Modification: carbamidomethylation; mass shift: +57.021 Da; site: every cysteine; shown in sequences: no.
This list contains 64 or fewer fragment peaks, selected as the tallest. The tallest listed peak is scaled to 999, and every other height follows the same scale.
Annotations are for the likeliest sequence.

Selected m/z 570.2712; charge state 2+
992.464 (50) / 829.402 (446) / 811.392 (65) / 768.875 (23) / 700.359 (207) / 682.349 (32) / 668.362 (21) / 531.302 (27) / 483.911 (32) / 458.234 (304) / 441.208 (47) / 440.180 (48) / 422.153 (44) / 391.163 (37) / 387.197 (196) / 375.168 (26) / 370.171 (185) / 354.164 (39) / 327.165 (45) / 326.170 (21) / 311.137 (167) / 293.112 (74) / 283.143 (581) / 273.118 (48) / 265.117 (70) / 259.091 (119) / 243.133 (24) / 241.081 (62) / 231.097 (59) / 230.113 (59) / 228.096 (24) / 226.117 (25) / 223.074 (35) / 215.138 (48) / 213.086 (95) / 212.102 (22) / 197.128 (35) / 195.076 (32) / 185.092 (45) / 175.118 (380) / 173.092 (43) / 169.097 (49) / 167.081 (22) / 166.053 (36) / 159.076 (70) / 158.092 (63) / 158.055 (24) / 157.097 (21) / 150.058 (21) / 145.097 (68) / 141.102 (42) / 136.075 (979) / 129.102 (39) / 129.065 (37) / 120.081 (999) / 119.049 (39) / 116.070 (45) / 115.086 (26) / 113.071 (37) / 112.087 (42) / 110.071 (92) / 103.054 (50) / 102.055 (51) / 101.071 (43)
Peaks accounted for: 175.118 y1 +R, 387.197 y3 +PD, 458.234 y4 +A, 700.359 y6 +EI, 829.402 y7 +E, 992.464 y8 +Y, 311.137 b2 +FY, 440.180 b3 +E, 158.092 y1-NH3, 273.118 y2-NH3, 370.171 y3-NH3, 441.208 y4-NH3, 682.349 y6-H2O, 811.392 y7-H2O, 283.143 a2, 141.102 int(AP-CO), 169.097 int(AP), 185.092 int(PD-CO), 213.086 int(PD), 215.138 int(EI-CO), 231.097 int(EE-CO), 241.081 int(EE-H2O), 243.133 int(EI), 259.091 int(EE), 265.117 int(YE-CO), 293.112 int(YE), 422.153 int(YEE), 102.055 imm E, 112.087 imm R-NH3, 120.081 imm F, 136.075 imm Y
Rank 1: FYEEIAPDR (0.99)
PTMs: none | Formula: C52H74N12O17 | Mass error: -1.4 ppm | Measured neutral mass: 1138.528 Da

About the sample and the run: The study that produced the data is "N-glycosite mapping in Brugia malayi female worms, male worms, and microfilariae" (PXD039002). This sample is of Brugia malayi origin. Recorded for this sample: material: microfilariae; time: microfilariae; treatment: PNGase F deglycosylation in 18O water; extract: total tryptic peptides (no enrichment). The digesting enzyme was trypsin. MS/MS on Q Exactive, fragmentation by HCD.